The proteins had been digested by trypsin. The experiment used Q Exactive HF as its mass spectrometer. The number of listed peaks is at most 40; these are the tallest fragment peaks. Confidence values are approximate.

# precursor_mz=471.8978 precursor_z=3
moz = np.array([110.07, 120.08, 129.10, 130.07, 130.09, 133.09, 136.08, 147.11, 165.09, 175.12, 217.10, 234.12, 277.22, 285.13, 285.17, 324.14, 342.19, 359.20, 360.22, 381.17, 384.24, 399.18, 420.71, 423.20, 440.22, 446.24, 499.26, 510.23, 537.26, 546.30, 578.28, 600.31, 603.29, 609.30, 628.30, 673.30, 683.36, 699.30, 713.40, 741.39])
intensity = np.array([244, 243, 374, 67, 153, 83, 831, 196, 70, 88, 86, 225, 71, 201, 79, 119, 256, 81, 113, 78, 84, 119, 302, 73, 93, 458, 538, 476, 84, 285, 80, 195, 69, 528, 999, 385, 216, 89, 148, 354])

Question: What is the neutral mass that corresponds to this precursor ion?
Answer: The calculation (m/z − 1.00728) × 3 returns 1412.672 Da.

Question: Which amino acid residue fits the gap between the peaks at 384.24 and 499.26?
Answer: Delta = 115.02; match: aspartate (D) (residue mass 115.03).

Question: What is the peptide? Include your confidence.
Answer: RQVDELYSM(+15.99)TR
Estimated confidence: 99%

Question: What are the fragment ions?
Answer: {"imm(Y)": 136.08, "y1+": 175.12, "b2+": 285.17, "y3-CH4SO+": 359.20, "b3+": 384.24, "y3+": 423.20, "y4-CH4SO+": 446.24, "b4+": 499.26, "y4+": 510.23, "a5+": 600.31, "y5-CH4SO+": 609.30, "b5+": 628.30, "y5+": 673.30, "a6+": 713.40, "b6+": 741.39}

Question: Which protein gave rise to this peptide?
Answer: Methyltransferase domain protein (HCCG_01102, A0ABN0BAK4), residues 185 to 195 (not unique: other genes encoding it, 1).